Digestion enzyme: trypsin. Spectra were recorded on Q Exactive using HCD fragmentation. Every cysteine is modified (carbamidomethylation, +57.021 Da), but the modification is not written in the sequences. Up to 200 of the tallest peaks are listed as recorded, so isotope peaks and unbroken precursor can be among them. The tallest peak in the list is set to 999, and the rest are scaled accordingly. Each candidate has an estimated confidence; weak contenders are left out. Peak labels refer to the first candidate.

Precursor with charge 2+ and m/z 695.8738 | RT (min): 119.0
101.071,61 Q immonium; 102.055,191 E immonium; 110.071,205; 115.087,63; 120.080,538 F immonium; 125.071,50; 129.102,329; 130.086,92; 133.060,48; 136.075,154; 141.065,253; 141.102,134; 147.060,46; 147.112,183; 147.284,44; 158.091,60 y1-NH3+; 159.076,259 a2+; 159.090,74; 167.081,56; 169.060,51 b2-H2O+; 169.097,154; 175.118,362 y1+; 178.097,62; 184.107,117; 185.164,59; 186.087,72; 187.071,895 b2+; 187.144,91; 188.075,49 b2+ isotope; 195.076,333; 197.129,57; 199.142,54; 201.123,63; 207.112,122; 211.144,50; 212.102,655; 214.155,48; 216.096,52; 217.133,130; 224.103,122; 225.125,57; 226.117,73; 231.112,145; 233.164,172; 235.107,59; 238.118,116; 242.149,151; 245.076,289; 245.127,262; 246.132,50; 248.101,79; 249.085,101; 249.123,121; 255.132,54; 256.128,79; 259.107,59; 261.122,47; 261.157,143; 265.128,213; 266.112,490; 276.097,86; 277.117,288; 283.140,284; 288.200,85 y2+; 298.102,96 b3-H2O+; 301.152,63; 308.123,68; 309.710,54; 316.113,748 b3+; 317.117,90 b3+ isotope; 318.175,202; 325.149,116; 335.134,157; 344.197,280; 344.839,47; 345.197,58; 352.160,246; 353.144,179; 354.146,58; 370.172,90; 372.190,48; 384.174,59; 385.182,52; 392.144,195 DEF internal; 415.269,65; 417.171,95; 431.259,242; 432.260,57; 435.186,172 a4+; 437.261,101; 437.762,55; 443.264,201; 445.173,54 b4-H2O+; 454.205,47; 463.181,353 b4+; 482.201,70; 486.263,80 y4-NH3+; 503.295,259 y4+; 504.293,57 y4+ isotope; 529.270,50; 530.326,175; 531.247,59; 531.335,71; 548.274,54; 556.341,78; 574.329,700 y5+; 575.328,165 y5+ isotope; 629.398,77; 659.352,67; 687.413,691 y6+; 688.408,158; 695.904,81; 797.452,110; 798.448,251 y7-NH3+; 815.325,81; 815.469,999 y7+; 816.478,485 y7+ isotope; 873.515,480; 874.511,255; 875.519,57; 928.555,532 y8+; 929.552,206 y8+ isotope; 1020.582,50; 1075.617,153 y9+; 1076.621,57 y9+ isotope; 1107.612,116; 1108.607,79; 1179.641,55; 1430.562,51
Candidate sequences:
#1 ADEFIQLANTLR (prob. 99%)
Elemental formula: C61H99N17O20
Matched intensity: 42%
Cleavages seen: 9 of 11
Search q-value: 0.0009
Precursor neutral mass: 1389.733 Da